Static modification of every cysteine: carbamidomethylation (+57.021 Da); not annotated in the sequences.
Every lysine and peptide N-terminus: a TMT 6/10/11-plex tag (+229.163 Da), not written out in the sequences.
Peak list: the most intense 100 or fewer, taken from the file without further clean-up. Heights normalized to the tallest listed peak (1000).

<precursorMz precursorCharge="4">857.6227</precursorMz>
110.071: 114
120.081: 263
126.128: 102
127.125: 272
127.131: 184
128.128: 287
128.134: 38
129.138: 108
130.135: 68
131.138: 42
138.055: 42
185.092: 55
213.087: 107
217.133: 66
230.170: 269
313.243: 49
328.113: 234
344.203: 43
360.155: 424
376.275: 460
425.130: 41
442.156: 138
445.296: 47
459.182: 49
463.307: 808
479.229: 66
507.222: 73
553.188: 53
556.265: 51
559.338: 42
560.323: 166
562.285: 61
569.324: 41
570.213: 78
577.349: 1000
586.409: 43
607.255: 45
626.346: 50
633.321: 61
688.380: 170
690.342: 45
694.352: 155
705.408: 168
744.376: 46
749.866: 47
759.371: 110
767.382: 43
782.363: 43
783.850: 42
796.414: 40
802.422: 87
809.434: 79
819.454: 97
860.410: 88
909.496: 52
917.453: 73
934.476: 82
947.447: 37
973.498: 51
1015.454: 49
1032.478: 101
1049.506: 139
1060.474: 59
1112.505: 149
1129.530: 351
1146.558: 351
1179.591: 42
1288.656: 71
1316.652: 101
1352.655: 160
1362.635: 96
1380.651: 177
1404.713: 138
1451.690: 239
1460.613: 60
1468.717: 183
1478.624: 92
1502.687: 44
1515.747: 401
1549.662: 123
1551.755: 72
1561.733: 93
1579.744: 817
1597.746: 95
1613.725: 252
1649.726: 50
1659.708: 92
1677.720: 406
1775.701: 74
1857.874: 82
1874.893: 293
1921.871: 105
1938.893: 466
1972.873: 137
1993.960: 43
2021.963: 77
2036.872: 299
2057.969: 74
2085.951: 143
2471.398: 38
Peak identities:
376.28  y1 +K
463.31  y2 +S
577.35  y3 +N
705.41  y4 +Q
819.45  y5 +N
934.48  y6 +D
1049.51  y7 +D
1146.56  y8 +P
562.29  b3 +M(ox)GQ
633.32  b4 +A
690.34  b5 +G
1775.70  b14
445.30  y2-H2O
559.34  y3-H2O
560.32  y3-NH3
688.38  y4-NH3
344.20  y4-H2O²⁺
802.42  y5-NH3
917.45  y6-NH3
1032.48  y7-NH3
1129.53  y8-NH3
569.32  b4-CH4SO
626.35  b5-CH4SO
759.37  b6-H3PO4
860.41  b7-H3PO4
973.50  b8-H3PO4
1478.62  b12-H3PO4
1549.66  b13-H3PO4
1677.72  b14-H3PO4
2036.87  b17-H3PO4
185.09  int(PD-CO)
213.09  int(PD)
328.11  int(PDD)
360.16  int(PFD)
442.16  int(PDDN)
507.22  int(PFDF)
570.21  int(PDDNQ)
110.07  immonium H
120.08  immonium F
230.17  cleaved tag
126.13  reporter
127.13  reporter
127.13  reporter
128.13  reporter
128.13  reporter
129.14  reporter
130.14  reporter
131.14  reporter
Match: M(ox)GQAGS(ph)TISNS(ph)HAQPFDFPDDNQNSK 0.40; alternatively M(ox)GQAGS(ph)TIS(ph)NSHAQPFDFPDDNQNSK 0.35; alternatively M(ox)GQAGST(ph)ISNS(ph)HAQPFDFPDDNQNSK 0.10; alternatively M(ox)GQAGST(ph)IS(ph)NSHAQPFDFPDDNQNSK 0.10
From protein: Gap junction alpha-1 protein (GJA1, P17302) | Species: Homo sapiens

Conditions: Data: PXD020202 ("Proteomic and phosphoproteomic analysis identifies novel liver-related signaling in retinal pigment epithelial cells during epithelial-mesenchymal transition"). The biological material was derived from Homo sapiens. The sample: strain: hiPSC-derived retinal pigment epithelium (from IMR-90 fibroblast iPSCs); material: cells. Peptides were produced with trypsin as the protease. Instrument = Q Exactive. Fragment m/z values are singly charged equivalents where a charge could be assigned, and as recorded otherwise.